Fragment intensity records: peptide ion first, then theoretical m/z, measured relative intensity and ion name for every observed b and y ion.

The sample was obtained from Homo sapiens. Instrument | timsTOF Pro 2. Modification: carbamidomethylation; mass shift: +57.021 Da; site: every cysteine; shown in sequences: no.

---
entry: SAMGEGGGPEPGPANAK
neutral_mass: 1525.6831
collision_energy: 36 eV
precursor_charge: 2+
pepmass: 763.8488
peak_mz: [476.181, 500.283, 533.202, 557.304, 590.224, 647.245, 654.357, 744.298, 783.400, 873.341, 880.452, 937.474, 994.495, 1051.517, 1124.468, 1180.559, 1237.581]
abundance: [293, 309, 522, 242, 442, 589, 999, 302, 153, 856, 280, 404, 541, 681, 194, 185, 223]
ann: ["b5", "y5", "b6", "y6", "b7", "b8", "y7", "b9", "y8", "b10", "y9", "y10", "y11", "y12", "b13", "y13", "y14"]

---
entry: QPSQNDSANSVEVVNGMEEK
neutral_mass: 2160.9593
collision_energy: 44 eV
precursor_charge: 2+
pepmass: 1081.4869
peak_mz: [276.155, 593.260, 707.303, 806.371, 905.440, 1257.534, 1405.663]
abundance: [841, 597, 776, 999, 661, 151, 546]
ann: ["y2", "y5", "y6", "y7", "y8", "b12", "y13"]

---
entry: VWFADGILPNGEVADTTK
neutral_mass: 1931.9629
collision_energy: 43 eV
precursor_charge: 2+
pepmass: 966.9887
peak_mz: [248.160, 286.155, 433.223, 464.235, 504.261, 535.272, 619.287, 634.341, 676.309, 789.393, 902.477, 1031.500, 1144.584, 1257.668, 1299.637, 1429.717]
abundance: [592, 568, 893, 325, 525, 321, 392, 999, 415, 466, 278, 666, 259, 176, 200, 306]
ann: ["y2", "b2", "b3", "y4", "b4", "y5", "b5", "y6", "b6", "b7", "b8", "y10", "y11", "y12", "b12", "y14"]

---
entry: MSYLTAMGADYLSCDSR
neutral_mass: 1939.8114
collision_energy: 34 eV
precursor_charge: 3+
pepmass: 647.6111
peak_mz: [508.211, 537.209, 624.241, 667.312, 737.325, 780.345, 798.352, 900.388, 926.411, 1015.415, 1086.452, 1143.474]
abundance: [999, 823, 830, 871, 716, 459, 844, 446, 526, 641, 358, 635]
ann: ["y8 2+", "y4", "y5", "b6", "y6", "y14 2+", "b7", "y7", "b9", "y8", "y9", "y10"]